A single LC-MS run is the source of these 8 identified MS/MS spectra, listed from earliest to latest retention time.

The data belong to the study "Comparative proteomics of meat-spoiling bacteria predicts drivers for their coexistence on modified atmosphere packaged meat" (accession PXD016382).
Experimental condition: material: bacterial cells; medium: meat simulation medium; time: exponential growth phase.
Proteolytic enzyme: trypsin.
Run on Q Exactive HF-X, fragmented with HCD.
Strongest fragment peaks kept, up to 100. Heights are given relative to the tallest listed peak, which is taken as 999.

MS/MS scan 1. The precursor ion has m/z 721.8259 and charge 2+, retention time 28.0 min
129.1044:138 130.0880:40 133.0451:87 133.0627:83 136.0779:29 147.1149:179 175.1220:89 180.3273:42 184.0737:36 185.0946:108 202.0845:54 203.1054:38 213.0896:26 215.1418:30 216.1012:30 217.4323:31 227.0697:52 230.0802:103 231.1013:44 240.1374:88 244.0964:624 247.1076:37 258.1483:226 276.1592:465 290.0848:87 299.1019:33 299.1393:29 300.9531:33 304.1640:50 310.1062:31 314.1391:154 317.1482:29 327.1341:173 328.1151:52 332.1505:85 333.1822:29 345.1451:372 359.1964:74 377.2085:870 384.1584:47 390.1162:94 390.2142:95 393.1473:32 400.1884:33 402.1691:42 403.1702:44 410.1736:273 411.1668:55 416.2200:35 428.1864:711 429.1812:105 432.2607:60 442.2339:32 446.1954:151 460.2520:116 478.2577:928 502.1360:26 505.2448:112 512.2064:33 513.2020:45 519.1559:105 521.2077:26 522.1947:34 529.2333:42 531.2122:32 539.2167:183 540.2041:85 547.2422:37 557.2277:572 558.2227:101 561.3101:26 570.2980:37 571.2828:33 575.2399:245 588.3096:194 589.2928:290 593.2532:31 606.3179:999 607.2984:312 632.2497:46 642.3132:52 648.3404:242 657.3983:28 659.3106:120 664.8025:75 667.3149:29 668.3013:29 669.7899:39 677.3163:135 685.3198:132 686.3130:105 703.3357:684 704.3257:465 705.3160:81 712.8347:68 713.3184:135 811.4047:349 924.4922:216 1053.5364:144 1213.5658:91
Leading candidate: NDC[+57.0215]ELYSEKER
Probability correct: 90%
Monoisotopic mass: 1441.6144 Da | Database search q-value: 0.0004 | Residues the ladder does not order: none
Peak assignments:
175.12	y1
304.16	y2
432.26	y3
561.31	y4
648.34	y5
811.40	y6
924.49	y7
1053.54	y8
1213.57	y9
664.80	y10²⁺
230.08	b2
390.12	b3
519.16	b4
632.25	b5
502.14	b4-NH3
202.08	a2
713.32	precursor-NH3²⁺
133.05	Imm-C(cam)
136.08	Imm-Y

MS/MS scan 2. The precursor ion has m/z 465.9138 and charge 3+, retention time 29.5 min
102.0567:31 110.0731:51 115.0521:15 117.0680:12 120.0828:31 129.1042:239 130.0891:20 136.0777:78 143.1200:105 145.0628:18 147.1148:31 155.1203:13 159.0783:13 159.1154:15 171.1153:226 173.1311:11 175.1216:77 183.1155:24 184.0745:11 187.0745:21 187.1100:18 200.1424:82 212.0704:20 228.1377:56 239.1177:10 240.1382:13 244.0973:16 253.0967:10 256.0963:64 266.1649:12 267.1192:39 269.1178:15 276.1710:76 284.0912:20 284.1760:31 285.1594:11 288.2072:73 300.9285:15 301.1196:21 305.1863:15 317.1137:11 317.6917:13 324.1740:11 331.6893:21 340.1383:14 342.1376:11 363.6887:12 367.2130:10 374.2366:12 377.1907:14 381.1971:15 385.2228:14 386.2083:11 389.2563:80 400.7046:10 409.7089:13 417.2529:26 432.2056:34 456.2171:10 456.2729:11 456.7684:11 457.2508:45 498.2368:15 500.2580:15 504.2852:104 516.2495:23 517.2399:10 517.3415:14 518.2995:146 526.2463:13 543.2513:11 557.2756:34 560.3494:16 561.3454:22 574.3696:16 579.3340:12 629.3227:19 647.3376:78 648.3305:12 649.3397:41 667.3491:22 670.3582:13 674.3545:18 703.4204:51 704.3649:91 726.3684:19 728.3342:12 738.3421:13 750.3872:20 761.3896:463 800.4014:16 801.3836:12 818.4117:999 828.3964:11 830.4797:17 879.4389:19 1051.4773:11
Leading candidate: AGIHTVM[+15.9949]ITGDHK
Probability correct: 90%
Monoisotopic mass: 1394.6976 Da | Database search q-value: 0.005 | Residues the ladder does not order: A1-V6, T9-D11
Peak assignments:
147.11	y1
284.18	y2
557.28	y5
670.36	y6
579.33	b6
726.37	b7
363.69	b7²⁺
129.10	y1-H2O
130.09	y1-NH3
266.16	y2-H2O
381.20	y3-H2O
500.26	y9-H2O²⁺
110.07	Imm-H
Probably co-isolated: LGGGEEITR/2 at m/z 466.25, with b2 171.12, y1 175.12, b3 228.14, y2 276.17, b4 285.16, y3 389.26, y4 518.30, b6 543.25, y6 704.36, y7 761.39, y8 818.41

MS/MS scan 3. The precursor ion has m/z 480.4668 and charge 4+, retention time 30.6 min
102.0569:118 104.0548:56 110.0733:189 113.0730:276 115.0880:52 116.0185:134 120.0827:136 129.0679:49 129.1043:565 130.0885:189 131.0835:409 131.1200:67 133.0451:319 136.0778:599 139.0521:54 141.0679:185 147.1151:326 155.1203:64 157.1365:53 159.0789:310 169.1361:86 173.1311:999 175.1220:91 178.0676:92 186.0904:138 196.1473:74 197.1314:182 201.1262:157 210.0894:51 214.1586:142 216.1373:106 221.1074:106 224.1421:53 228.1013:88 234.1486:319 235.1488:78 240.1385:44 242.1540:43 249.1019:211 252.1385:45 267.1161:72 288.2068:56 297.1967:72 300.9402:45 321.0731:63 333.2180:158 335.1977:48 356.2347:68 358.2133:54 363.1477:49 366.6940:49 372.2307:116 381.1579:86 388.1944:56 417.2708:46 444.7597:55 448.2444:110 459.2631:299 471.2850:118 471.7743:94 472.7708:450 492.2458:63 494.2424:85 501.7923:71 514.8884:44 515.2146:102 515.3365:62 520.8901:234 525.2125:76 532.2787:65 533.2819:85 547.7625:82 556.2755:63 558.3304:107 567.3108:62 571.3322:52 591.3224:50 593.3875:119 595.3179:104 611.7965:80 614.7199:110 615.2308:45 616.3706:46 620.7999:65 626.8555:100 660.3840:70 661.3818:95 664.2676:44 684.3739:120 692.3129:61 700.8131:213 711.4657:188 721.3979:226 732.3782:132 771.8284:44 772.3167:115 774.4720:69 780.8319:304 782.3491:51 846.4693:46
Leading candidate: GTSLC[+57.0215]C[+57.0215]EQNHHFDVSK
Probability correct: 99%
Monoisotopic mass: 1917.8098 Da | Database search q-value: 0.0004 | Residues the ladder does not order: G1-T2, S3-L4, N9-H10
Peak assignments:
147.12	y1
234.15	y2
333.22	y3
448.24	y4
595.32	y5
732.38	y6
366.69	y6²⁺
492.25	y8²⁺
556.28	y9²⁺
620.80	y10²⁺
700.81	y11²⁺
780.83	y12²⁺
520.89	y12³⁺
159.08	b2
129.10	y1-H2O
130.09	y1-NH3
216.14	y2-H2O
547.76	y9-NH3²⁺
611.80	y10-H2O²⁺
771.83	y12-H2O²⁺
772.32	y12-NH3²⁺
141.07	b2-H2O
228.10	b3-H2O
131.08	a2
102.06	Imm-E
110.07	Imm-H
120.08	Imm-F
133.05	Imm-C(cam)

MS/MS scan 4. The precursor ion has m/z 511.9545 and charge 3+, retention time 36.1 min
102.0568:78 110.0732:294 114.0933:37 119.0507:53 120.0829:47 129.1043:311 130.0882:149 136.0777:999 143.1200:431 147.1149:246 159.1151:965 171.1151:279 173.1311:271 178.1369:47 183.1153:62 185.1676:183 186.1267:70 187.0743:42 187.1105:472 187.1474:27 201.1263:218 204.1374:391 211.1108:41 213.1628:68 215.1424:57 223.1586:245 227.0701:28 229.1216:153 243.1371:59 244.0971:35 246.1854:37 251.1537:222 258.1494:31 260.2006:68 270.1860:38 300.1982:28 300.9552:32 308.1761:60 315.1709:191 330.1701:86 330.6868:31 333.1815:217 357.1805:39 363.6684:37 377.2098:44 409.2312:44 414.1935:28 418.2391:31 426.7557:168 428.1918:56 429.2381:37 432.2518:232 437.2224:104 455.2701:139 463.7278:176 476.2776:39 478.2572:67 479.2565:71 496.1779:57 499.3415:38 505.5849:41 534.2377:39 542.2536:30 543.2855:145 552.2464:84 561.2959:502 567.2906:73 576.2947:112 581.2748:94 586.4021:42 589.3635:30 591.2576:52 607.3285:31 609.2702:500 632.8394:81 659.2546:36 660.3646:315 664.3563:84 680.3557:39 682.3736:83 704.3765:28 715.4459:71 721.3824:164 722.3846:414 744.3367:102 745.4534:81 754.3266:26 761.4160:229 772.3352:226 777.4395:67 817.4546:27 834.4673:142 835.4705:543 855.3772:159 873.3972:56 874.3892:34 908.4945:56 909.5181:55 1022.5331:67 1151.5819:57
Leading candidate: AVVIENYGGKDQLK
Probability correct: 99%
Monoisotopic mass: 1532.8199 Da | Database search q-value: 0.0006 | Residues the ladder does not order: A1-V2, Y7-Q12
Peak assignments:
147.11	y1
260.20	y2
908.49	y8
1022.53	y9
1151.58	y10
576.29	y10²⁺
632.84	y11²⁺
682.37	y12²⁺
171.12	b2
270.19	b3
129.10	y1-H2O
130.09	y1-NH3
567.29	y10-H2O²⁺
143.12	a2
357.18	int IEN
102.06	Imm-E
136.08	Imm-Y
Probably co-isolated: HIGEDGYTVEVEGK/3 at m/z 511.59, with y2 204.14, b2 251.15, b3 308.18, y3 333.18, y4 432.25, b4 437.22, b5 552.25, y5 561.30, b6 609.27, y6 660.36, y7 761.42, b7 772.34

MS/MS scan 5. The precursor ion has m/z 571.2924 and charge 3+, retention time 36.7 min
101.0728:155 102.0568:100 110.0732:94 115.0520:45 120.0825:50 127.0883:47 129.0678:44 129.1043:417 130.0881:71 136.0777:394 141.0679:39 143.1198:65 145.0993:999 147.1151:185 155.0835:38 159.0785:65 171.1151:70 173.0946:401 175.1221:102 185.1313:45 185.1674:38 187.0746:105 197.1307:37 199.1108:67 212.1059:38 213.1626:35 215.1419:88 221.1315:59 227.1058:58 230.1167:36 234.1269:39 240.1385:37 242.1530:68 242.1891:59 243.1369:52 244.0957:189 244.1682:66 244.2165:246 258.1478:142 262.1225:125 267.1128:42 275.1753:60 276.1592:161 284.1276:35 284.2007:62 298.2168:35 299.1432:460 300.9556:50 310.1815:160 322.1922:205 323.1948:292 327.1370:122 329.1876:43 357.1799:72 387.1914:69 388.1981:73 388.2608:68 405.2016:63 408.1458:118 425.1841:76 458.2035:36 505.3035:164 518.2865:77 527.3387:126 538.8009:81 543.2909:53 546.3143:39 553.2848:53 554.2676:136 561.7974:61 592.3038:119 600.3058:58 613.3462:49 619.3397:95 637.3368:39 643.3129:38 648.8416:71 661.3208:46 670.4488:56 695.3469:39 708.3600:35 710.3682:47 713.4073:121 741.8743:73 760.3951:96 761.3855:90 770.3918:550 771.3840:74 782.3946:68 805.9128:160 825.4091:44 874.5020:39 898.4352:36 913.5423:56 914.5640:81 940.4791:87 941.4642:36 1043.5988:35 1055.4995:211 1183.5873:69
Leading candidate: TAGGELKDGTYTLEEK
Probability correct: 99%
Monoisotopic mass: 1710.8312 Da | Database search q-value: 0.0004 | Residues the ladder does not order: G4-E5, G9-T10
Peak assignments:
147.12	y1
276.16	y2
405.20	y3
518.29	y4
619.34	y5
782.39	y6
940.48	y8
1055.50	y9
1183.59	y10
592.30	y10²⁺
648.84	y11²⁺
741.87	y13²⁺
770.39	y14²⁺
805.91	y15²⁺
173.09	b2
230.12	b3
329.19	b7²⁺
129.10	y1-H2O
130.09	y1-NH3
258.15	y2-H2O
387.19	y3-H2O
761.39	y14-H2O²⁺
155.08	b2-H2O
212.11	b3-H2O
145.10	a2
101.07	int AG-CO
115.05	int GG
129.07	int AG
141.07	int GT-H2O
159.08	int GT
187.07	int GE
197.13	int TL-H2O
215.14	int TL
242.19	int LK
243.14	int EL
244.10	int GGE
357.18	int GGEL
102.06	Imm-E
136.08	Imm-Y

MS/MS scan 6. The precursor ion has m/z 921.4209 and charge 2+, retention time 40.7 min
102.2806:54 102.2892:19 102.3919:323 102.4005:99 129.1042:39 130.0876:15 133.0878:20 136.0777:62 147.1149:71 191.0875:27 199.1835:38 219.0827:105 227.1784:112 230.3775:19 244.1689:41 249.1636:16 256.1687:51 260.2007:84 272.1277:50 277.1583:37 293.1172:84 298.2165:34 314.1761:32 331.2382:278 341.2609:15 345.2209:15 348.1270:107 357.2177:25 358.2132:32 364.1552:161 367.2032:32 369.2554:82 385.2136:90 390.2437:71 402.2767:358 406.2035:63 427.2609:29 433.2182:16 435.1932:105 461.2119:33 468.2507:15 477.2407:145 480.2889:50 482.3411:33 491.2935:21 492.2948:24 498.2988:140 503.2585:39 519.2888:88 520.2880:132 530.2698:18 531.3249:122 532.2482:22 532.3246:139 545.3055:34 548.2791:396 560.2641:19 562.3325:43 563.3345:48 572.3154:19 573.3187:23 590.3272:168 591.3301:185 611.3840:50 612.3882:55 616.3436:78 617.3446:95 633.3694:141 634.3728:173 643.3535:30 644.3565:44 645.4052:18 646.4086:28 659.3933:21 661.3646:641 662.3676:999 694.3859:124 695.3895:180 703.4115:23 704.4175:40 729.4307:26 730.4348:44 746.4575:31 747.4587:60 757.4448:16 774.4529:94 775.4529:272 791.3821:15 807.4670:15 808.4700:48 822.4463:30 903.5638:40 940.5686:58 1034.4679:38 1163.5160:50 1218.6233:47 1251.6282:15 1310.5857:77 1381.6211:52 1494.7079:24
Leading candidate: M[+15.9949]AELAFEDQC[+57.0215]TTANPK
Probability correct: 90%
Monoisotopic mass: 1840.7972 Da | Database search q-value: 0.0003 | Residues the ladder does not order: M1-A2, D8-Q9, C10-A13
Peak assignments:
147.11	y1
244.17	y2
358.21	y3
791.38	y7
1034.47	y9
1163.52	y10
1310.59	y11
1381.62	y12
1494.71	y13
219.08	b2
348.13	b3
461.21	b4
532.25	b5
129.10	y1-H2O
130.09	y1-NH3
468.25	b5-CH4SO
191.09	a2
433.22	a4

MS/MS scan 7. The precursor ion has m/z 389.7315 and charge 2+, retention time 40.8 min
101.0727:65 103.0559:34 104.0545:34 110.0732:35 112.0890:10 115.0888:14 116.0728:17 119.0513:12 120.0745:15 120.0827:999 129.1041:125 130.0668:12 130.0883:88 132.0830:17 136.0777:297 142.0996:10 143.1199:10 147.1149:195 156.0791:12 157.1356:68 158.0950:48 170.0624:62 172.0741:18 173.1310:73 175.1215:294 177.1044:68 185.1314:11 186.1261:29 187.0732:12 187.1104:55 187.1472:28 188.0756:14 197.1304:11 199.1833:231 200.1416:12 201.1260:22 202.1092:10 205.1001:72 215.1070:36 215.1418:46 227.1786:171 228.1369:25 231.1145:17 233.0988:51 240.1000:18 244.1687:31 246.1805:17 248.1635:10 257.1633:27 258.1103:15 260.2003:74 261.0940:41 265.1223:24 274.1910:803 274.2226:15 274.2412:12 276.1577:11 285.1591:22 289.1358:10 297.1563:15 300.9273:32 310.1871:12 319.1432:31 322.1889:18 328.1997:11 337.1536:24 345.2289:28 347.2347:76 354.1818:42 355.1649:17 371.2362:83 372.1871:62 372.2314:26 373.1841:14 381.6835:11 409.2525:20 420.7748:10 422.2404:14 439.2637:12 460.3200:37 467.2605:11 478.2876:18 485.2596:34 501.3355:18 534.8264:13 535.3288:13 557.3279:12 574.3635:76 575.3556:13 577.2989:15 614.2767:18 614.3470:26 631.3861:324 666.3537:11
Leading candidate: FGNLSLK
Probability correct: 99%
Monoisotopic mass: 777.4385 Da | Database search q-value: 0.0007 | Residues the ladder does not order: none
Peak assignments:
147.11	y1
260.20	y2
347.23	y3
460.32	y4
574.36	y5
631.39	y6
205.10	b2
319.14	b3
129.10	y1-H2O
130.09	y1-NH3
177.10	a2
285.16	int GNL
120.08	Imm-F

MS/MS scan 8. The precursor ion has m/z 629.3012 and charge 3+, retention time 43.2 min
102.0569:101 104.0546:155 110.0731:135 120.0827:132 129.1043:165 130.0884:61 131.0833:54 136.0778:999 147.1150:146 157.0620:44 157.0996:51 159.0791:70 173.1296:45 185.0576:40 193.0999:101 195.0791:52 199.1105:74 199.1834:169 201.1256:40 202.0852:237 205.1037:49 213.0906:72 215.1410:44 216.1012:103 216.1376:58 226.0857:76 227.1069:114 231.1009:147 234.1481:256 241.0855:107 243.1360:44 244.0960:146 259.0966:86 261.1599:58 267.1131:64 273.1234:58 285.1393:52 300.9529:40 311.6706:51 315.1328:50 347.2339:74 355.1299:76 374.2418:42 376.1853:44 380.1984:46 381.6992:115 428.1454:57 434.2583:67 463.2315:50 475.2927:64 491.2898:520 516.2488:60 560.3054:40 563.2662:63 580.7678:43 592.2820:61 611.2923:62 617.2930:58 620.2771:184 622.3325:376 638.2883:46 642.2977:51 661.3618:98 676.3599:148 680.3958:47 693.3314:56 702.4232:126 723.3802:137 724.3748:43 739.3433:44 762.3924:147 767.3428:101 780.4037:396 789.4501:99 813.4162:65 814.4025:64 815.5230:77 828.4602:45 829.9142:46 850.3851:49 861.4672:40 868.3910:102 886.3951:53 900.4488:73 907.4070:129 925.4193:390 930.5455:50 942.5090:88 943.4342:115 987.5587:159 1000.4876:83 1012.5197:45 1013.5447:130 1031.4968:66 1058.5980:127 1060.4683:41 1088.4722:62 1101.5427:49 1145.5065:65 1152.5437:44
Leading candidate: EEIEHFTGYGTMGSISK
Probability correct: 99%
Monoisotopic mass: 1884.8564 Da | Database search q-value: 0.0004 | Residues the ladder does not order: I3-H5, G13-S14
Peak assignments:
147.12	y1
234.15	y2
347.23	y3
491.29	y5
622.33	y6
311.67	y6²⁺
723.38	y7
780.40	y8
1000.49	y10
1101.54	y11
814.40	y15²⁺
259.10	b2
638.29	b5
943.43	b8
129.10	y1-H2O
130.09	y1-NH3
216.14	y2-H2O
762.39	y8-H2O
381.70	y8-H2O²⁺
463.23	y9-H2O²⁺
241.09	b2-H2O
620.28	b5-H2O
767.34	b6-H2O
868.39	b7-H2O
925.42	b8-H2O
1145.51	b10-H2O
102.06	a1
231.10	a2
131.08	int TG-CO
159.08	int TG
173.13	int SI-CO
201.13	int SI
215.14	int EI-CO
243.14	int EI
267.11	int EH
285.14	int HF
380.20	int IEH
104.05	Imm-M
110.07	Imm-H
120.08	Imm-F
136.08	Imm-Y